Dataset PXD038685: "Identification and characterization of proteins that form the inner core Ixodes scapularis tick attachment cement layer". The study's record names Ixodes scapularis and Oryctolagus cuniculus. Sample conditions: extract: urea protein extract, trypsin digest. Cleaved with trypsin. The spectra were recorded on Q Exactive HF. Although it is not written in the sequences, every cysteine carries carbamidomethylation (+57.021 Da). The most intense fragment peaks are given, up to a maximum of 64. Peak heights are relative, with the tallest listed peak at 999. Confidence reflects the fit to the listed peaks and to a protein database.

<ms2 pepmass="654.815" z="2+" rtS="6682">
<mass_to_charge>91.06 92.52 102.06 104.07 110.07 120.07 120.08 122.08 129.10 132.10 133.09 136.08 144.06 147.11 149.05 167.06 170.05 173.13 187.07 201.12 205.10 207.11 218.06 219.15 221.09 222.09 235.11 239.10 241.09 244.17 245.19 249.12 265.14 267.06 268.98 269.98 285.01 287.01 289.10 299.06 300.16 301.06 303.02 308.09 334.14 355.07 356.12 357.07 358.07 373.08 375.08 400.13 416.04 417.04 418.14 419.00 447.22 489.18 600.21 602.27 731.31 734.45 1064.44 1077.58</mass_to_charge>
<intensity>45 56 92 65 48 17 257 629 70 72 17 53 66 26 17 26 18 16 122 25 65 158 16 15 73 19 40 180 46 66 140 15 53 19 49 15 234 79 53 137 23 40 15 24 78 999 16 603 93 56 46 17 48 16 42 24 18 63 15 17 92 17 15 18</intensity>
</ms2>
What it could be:
#1 CGAEAIEFGEIL - 90%
Mods: only the fixed ones; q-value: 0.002; Protein: Putative salivary protein (8037993, Q4PN05); Residues: 166-177; Species: Ixodes scapularis; Precursor neutral mass: 1307.615 Da; Order not shown by the fragments: C1-G2, F8-E10
Fragment matches: 102.06: immonium E, 120.08: immonium F, 132.10: y1, 218.06: b2, 245.19: y2, 289.10: b3, 400.13: b4-H2O, 418.14: b4, 489.18: b5, 602.27: b6, 731.31: b7, 1064.44: b10